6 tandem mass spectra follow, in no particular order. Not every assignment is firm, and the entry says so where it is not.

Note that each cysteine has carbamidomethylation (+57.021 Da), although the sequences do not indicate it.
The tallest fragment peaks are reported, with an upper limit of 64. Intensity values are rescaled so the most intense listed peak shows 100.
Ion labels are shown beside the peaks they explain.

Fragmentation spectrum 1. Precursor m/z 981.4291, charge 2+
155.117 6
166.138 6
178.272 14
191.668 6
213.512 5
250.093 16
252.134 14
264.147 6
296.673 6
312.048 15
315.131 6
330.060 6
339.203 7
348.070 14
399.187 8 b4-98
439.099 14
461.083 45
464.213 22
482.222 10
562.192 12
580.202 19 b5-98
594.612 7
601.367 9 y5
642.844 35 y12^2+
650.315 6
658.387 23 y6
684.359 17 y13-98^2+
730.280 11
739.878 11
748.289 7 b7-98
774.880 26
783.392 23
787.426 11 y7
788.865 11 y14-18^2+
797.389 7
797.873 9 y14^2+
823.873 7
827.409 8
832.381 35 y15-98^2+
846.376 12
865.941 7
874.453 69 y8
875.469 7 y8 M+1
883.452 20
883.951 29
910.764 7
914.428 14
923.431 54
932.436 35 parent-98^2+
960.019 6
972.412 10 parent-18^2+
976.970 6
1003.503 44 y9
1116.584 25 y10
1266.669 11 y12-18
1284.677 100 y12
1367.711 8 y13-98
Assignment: LSS[Phospho]ET[Phospho]PALESEGPQTKK
Confidence: more likely than not
Other possibilities: LS[Phospho]SET[Phospho]PALESEGPQTKK [less likely]
The fragments leave the site open.
Measured neutral mass: 1960.844 Da

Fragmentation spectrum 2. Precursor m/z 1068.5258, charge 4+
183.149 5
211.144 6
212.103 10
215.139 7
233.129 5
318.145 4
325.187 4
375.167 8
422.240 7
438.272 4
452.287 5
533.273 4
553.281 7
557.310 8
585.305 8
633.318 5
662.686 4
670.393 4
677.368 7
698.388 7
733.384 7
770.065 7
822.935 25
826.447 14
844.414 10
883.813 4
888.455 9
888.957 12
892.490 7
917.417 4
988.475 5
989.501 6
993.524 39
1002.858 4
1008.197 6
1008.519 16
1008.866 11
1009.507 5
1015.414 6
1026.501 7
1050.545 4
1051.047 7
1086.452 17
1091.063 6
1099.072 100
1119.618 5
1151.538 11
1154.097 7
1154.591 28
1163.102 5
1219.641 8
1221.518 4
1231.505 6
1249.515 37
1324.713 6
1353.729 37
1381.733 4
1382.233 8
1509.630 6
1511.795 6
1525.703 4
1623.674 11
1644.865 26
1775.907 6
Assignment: no reliable match
Measured neutral mass: 4270.074 Da

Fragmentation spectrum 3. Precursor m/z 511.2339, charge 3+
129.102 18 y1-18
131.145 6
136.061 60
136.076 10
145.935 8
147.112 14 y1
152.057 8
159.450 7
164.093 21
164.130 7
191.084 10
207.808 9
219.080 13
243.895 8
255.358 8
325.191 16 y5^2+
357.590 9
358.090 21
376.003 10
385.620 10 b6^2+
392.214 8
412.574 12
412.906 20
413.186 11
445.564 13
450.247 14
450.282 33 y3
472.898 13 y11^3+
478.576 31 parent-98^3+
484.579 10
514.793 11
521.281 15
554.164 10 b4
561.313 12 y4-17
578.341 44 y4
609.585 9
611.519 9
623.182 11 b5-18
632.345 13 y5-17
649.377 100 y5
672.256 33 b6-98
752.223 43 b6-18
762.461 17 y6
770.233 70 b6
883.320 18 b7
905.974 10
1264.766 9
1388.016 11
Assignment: DRS[Phospho]DSEIAQFRK
Confidence: almost certain
Other possibilities: none found
Chemical formula: C60H99N20O25P
Measured neutral mass: 1530.680 Da
Residues whose order the peaks leave open: R2-D4, S5-E6, F10-R11

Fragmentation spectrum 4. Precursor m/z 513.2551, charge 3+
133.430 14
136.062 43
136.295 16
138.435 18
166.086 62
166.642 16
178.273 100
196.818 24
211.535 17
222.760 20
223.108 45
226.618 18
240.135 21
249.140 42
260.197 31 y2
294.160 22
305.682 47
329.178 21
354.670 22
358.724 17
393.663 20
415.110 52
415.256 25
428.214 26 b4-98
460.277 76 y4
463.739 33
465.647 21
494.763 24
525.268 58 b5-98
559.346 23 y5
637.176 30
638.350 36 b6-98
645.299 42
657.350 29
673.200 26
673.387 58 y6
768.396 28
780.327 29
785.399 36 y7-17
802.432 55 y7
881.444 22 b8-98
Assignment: KTES[Phospho]PLENVAELK
Confidence: more likely than not
Other possibilities: KT[Phospho]ESPLENVAELK [less likely]
The fragments leave the site open.
Measured neutral mass: 1536.743 Da

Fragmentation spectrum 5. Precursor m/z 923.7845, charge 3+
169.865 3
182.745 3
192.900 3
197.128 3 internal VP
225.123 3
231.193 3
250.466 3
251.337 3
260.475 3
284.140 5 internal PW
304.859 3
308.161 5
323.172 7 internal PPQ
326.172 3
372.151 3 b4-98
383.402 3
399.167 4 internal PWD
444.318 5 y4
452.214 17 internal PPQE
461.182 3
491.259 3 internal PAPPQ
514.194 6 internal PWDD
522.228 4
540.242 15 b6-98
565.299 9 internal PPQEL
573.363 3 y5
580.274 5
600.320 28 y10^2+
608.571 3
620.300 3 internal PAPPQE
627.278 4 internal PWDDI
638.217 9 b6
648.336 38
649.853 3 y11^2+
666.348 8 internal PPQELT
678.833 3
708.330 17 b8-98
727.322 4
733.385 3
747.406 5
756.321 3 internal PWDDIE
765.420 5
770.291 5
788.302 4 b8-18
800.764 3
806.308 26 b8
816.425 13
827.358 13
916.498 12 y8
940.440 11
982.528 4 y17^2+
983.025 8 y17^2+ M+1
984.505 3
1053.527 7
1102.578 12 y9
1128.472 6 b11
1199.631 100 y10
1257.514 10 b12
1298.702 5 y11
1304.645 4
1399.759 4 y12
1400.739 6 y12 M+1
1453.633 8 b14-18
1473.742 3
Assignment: STNS[Phospho]PAPAPPQELTVPWDDIEALLK
Confidence: more likely than not
Other possibilities: S[Phospho]TNSPAPAPPQELTVPWDDIEALLK [less likely]; ST[Phospho]NSPAPAPPQELTVPWDDIEALLK [less likely]
The fragments leave the site open.
Measured neutral mass: 2768.332 Da

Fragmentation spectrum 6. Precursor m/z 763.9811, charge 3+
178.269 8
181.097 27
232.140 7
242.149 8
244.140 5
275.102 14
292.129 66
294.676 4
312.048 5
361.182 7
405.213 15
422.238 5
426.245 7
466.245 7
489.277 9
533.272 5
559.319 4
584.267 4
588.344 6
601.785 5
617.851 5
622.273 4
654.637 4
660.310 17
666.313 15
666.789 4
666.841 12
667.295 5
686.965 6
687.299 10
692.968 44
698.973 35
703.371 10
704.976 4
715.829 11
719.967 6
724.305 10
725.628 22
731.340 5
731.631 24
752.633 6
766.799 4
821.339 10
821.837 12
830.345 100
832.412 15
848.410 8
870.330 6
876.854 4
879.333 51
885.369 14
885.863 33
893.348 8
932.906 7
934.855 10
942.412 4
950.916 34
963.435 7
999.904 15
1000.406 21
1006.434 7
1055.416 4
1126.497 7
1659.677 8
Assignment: no peptide assigned
Measured neutral mass: 2288.921 Da

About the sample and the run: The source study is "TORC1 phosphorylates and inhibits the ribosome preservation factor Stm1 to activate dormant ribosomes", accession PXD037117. The study's record names Saccharomyces cerevisiae and Homo sapiens. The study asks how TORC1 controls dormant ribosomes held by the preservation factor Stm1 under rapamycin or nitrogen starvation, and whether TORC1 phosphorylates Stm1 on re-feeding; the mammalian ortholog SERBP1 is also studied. For these measurements the instrument was Orbitrap Fusion Lumos.